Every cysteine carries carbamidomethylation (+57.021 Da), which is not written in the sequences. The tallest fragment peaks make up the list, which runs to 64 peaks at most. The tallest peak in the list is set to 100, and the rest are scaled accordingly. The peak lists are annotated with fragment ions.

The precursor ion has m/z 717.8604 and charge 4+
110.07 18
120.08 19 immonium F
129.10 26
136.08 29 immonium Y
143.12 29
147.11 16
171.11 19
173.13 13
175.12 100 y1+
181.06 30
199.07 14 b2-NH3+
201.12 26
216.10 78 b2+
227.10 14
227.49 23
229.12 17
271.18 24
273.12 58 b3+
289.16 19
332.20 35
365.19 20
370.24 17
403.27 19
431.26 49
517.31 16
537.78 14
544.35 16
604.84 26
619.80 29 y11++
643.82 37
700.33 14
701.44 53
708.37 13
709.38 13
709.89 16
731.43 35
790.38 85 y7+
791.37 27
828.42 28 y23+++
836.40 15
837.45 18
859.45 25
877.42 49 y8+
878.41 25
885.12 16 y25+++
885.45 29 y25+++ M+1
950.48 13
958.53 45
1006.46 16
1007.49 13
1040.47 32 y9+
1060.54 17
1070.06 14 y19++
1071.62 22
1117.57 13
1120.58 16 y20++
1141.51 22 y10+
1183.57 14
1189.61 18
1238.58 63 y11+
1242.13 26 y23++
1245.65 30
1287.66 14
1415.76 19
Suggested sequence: SQGLGGETSTFRPIAKPTYSPASWSSR (90%)
Precursor mass error: -2.7 ppm
Matched intensity: 41%
Bond coverage: 11 of 26
Protein match: Plakophilin-3 (PKP3, Q08DQ0)
Protein's organism: Bos taurus
Neutral mass: 2867.412 Da
Residues the ladder does not order: S1-Q2, G5-E7, S9-K16, P21-S26

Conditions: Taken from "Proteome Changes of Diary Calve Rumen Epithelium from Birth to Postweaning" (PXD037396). The biological source of the sample is Bos taurus. Conditions of this sample: strain: Holstein; material: rumen epithelium. Digested with trypsin. Mass spectrometer: Q Exactive HF. Fragmentation method: HCD.